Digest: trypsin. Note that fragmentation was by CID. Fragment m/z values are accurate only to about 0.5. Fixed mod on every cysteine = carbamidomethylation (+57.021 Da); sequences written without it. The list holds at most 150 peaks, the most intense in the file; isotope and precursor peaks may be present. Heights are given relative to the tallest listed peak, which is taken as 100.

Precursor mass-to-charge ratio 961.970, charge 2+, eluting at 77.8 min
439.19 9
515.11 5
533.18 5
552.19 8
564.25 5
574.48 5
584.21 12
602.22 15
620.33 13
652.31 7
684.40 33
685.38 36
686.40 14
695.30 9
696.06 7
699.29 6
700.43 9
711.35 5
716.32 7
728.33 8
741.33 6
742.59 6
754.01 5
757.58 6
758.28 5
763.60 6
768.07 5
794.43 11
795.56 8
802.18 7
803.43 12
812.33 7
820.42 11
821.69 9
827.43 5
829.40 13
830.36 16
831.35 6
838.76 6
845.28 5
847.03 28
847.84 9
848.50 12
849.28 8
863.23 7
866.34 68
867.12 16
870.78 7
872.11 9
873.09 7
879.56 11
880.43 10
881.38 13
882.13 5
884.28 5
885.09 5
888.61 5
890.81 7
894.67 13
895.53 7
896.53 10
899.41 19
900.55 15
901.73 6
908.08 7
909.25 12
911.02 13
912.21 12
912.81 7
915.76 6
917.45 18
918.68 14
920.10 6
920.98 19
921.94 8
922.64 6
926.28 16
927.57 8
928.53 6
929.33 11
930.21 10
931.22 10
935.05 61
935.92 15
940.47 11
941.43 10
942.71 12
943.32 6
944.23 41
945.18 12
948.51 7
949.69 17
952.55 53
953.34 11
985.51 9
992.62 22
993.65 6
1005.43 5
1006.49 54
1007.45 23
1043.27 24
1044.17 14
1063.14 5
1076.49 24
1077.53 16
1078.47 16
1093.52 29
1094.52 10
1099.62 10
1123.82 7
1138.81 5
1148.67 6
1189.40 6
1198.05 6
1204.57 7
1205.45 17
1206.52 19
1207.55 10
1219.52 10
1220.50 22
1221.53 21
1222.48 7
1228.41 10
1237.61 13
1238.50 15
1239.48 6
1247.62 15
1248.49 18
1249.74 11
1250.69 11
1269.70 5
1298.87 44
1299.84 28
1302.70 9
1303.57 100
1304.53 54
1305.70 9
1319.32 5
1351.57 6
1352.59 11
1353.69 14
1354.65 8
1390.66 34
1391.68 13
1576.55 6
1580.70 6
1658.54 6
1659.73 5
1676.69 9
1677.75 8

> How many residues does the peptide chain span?
Residue count: 18.

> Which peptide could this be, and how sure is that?
VMSSGASPLSPDVMEFLR
Probability: 0.99

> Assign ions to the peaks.
y11: 1303.57
y11 13C: 1304.53
y8: 1006.49
prec-H2O++: 952.55
y12: 1390.66
y9: 1093.52
y16++: 847.03
y9-NH3: 1076.49
y8 13C: 1007.45
b10-H2O: 899.41
y10: 1206.52
b10: 917.45
b9: 830.36
y9-NH3 13C: 1077.53
b7-H2O: 602.22
y12 13C: 1391.68
b7: 620.33
y15++: 803.43
y6: 794.43
y9 13C: 1094.52
y10 13C: 1207.55
y5: 695.30
y11++: 652.31
b9-H2O: 812.33
b9 13C: 831.35
b8-H2O: 699.29
y4: 564.25
b6: 533.18
b6-H2O: 515.11

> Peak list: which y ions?
y4, y5, y6, y8, y9, y10, y11, y12, y15 and y16.

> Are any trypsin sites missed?
Missed sites: 0.

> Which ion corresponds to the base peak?
m/z 1303.57 represents y11, namely the last 11 residues (PLSPDVMEFLR), charge 1+.

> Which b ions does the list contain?
b6, b7, b9 and b10.